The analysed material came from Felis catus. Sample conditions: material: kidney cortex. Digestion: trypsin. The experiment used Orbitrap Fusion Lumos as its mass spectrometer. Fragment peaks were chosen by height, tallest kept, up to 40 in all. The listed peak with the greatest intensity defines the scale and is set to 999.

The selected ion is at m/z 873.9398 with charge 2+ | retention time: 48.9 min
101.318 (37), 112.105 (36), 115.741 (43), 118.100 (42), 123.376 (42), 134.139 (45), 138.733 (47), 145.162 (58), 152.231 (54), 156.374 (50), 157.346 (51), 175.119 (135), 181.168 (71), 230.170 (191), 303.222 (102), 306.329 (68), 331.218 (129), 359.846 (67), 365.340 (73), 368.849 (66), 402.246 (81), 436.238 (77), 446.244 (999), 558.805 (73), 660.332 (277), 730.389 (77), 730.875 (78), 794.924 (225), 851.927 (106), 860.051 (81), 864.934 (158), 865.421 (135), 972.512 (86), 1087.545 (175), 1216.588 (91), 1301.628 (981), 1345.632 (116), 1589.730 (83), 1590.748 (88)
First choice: [+229.1629]-TDPNTLTDEEINR (prob. 99%)
PTMs: a TMT 6/10/11-plex tag on the N-terminus | Monoisotopic mass: 1745.8635 Da | Matched intensity: 68% | Backbone bonds with an ion: 7 of 12 | Species: Felis catus | Precursor neutral mass: 1745.865 Da
Peak annotations:
175.119  y1
230.170  intact tag
303.222  a1
331.218  b1
402.246  y3
446.244  b2
660.332  y5
864.934  precursor-H2O(2+)
865.421  precursor-NH3(2+)
972.512  b7
1087.545  b8
1216.588  b9
1301.628  y11
1345.632  b10